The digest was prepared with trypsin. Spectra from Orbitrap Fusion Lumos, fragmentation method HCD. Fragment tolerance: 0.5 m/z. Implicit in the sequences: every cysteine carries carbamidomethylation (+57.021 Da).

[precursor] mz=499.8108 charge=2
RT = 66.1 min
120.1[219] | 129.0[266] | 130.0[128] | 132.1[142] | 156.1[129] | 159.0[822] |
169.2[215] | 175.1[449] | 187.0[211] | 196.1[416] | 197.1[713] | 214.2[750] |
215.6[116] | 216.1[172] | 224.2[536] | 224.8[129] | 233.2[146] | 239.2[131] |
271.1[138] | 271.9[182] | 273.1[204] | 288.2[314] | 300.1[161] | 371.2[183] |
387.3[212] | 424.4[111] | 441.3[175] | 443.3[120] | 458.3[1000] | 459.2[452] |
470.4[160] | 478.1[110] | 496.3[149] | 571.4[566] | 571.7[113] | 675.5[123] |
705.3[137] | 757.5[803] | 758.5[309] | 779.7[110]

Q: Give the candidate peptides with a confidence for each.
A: KLWLSVPR
Confidence: 0.99
Lower-ranked matches: nothing close

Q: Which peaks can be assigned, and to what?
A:
y1 175.1
y3 371.2
y4 458.3
y5 571.4
y6 757.5
b2-18 224.2
a2 214.2
imm W 159.0
y6 isotope 758.5

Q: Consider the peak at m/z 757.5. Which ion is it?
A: Identity of m/z 757.5: y6 - the last 6 residues (WLSVPR), charge 1+.